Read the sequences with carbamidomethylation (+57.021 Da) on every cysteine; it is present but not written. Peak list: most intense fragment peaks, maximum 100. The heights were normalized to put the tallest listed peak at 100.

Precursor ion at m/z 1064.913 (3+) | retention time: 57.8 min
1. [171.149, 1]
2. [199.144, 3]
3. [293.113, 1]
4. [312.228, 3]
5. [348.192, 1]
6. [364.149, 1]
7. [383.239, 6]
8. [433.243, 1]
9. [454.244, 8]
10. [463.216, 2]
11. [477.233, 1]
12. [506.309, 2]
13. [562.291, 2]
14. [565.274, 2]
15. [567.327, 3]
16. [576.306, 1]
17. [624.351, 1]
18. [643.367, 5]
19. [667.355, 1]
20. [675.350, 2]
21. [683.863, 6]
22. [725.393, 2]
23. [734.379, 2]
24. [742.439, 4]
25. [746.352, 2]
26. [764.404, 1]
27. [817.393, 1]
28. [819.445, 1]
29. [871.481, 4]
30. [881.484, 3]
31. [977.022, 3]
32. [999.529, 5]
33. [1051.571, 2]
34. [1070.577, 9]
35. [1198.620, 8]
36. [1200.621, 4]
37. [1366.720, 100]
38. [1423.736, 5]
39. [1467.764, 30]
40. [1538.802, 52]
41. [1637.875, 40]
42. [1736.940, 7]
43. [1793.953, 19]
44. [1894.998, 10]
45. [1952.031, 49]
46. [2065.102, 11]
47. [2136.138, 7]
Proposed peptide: VVIAYEPVWAIGTGVVATPAQAQEVHAFLR
Chance of being right: 99%
Modifications: none
Calculated monoisotopic mass: 3191.7132 Da
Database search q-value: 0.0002
Protein match: Plastid triose phosphate isomerase (A6XGS7)
Ion assignments: a2+ (171.15), b2+ (199.14), int YE (293.11), b3+ (312.23), int IAY (348.19), int AYE (364.15), int PVWA (454.24), int IAYE (477.23), y4+ (506.31), int PVWAI (567.33), int PVWAIG (624.35), y5+ (643.37), y12-NH3++ (675.35), y12++ (683.86), y13-H2O++ (725.39), y13++ (734.38), y6+ (742.44), y15++ (819.45), b8+ (871.48), y8+ (999.53), y9+ (1070.58), y10+ (1198.62), y12+ (1366.72), y13+ (1467.76), y14+ (1538.80), y15+ (1637.88), y16+ (1736.94), y17+ (1793.95), y18+ (1895.00), y19+ (1952.03), y20+ (2065.10), y21+ (2136.14)

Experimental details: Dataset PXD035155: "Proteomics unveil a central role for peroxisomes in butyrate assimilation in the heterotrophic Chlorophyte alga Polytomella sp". Sample species: Polytomella sp. SAG 198.80. Recorded for this sample: strain: SAG 198.80; material: cells; medium: HBP medium with butyrate (1 gC/L); time: exponential growth phase. Proteolytic enzyme: trypsin. The instrument was Q Exactive HF.